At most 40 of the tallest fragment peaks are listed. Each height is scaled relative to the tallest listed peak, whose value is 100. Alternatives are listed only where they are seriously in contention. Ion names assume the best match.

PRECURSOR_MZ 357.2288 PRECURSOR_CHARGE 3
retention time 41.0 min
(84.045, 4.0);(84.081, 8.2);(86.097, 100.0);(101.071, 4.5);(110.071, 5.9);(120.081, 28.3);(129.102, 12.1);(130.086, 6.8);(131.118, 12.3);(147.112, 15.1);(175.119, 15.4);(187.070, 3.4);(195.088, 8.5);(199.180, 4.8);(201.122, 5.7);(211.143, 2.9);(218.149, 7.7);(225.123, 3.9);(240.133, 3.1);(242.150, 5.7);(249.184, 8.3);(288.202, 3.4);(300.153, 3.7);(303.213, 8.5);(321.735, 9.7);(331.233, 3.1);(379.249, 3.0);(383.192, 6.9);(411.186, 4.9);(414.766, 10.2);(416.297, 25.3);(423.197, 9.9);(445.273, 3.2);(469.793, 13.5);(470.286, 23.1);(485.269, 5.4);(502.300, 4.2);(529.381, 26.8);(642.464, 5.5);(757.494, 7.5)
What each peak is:
- 175.119: y(1) +R
- 303.213: y(2) +K
- 416.297: y(3) +L
- 529.381: y(4) +I
- 642.464: y(5) +I
- 321.735: y(5)++
- 757.494: y(6) +D
- 379.249: y(6)++
- 414.766: y(7)++ +A
- 242.150: b(2) +LQ
- 469.793: y(8)-H2O++
- 470.286: y(8)-NH3++
- 225.123: b(2)-NH3
- 411.186: b(4)-NH3
- 187.070: internal AD
- 300.153: internal ADI
- 84.045: imm Q-NH3
- 84.081: imm K-NH3
- 86.097: imm L/I
- 101.071: imm Q
Top hit: LQADIILKR (99%)
Modified residues: none
Chemical formula: C48H88N14O13
Calculated monoisotopic mass: 1068.6655 Da
Precursor mass error: -0.9 ppm
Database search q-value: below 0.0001
Protein: Cytochrome P450 (100120501, A0A7M6UVW5)
Protein positions: 534-542
Taxon: Nasonia vitripennis
Probable second peptide in the scan: GHLDFGNLAK/3 at m/z 357.86, with y(1) 147.112, b(2) 195.088, y(2) 218.149, y(3) 331.233, b(4) 423.197, y(4) 445.273, y(5) 502.300

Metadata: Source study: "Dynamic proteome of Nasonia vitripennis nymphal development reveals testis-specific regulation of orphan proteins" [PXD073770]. Sample source (organism): Nasonia vitripennis. Proteolytic enzyme: trypsin. Spectrometer: Q Exactive HF.